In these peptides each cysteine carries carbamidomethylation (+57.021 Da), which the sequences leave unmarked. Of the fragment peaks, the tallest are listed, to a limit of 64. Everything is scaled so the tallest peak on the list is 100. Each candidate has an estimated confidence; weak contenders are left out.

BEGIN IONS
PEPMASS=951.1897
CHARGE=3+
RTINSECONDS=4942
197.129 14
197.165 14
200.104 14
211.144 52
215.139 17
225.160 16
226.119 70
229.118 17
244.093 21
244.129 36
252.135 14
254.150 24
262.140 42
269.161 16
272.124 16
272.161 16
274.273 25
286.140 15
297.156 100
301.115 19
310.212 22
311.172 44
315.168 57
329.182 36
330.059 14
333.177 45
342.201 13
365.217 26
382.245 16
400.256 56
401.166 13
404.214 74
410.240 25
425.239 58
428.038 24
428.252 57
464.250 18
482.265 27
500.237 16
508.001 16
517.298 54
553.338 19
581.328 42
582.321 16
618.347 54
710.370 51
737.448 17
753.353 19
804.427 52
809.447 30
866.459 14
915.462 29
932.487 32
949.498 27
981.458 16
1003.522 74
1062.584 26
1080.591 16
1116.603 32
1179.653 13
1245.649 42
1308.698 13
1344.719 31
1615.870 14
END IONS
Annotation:
- y2, 262.140
- y3, 333.177
- y4, 404.214
- y5, 517.298
- y6, 618.347
- y7, 804.427
- y8, 932.487
- y9, 1003.522
- y10, 1116.603
- y11, 1245.649
- y12, 1344.719
- y15, 1615.870
- b3, 244.129
- b4, 315.168
- b5, 428.252
- y8-NH3, 915.462
- b3-H2O, 226.119
- b4-H2O, 297.156
- b5-H2O, 410.240
- a5, 400.256
- internal-TL-H2O, 197.129
- internal-AQ, 200.104
- internal-LP, 211.144
- internal-TL, 215.139
- internal-VE, 229.118
- internal-SAL-H2O, 254.150
- internal-VDG, 272.124
- internal-SAL, 272.161
- internal-GVE, 286.140
- internal-PLV, 310.212
- internal-LVE, 342.201
- internal-DGVE, 401.166
- internal-PLVD, 425.239
- internal-PLVDG, 482.265
- internal-PLVDGV, 581.328
ID: GVSALPLVDGVEVGTLVELAQWTLAADK (0.99)
Calculated monoisotopic mass: 2850.5379 Da
Precursor mass error: +3.3 ppm
Explained intensity: 69%
Bond coverage: 15 of 27
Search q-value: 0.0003
Order not shown by the fragments: G1-S3, P6-V13, G14-L16, D27-K28

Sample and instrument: The sample analysed here came from Klebsiella pneumoniae. Experimental condition: extract: phosphopeptide enrichment. Enzyme: trypsin. Tandem mass spectra were obtained on TripleTOF 5600.